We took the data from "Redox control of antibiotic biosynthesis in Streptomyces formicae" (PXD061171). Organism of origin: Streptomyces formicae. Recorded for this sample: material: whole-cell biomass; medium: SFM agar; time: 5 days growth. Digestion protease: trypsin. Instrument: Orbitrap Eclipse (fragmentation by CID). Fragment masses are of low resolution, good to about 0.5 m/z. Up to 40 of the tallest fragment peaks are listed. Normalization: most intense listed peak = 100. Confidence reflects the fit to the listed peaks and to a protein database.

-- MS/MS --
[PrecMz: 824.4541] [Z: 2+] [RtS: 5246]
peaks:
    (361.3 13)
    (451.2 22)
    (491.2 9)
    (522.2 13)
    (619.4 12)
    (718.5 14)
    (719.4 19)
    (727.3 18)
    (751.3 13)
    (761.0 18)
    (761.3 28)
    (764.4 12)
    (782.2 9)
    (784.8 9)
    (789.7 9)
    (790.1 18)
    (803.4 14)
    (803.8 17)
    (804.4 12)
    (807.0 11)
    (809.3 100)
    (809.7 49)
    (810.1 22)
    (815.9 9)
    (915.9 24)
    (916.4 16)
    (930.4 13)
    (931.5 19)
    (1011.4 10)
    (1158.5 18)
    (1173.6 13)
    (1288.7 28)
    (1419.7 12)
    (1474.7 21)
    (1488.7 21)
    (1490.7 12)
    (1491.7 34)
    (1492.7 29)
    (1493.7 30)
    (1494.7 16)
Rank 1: (tmtpro)-WQVIVLEDADR 0.90
Explained intensity: 8%
Backbone bonds with an ion: 3 of 10
Measured neutral mass: 1646.894 Da
Order not shown by the fragments: V3-D8, A9-R11
Ions assigned:
361.3	y3
491.2	b1
619.4	b2
718.5	b3 or y6
930.4	y8 or b5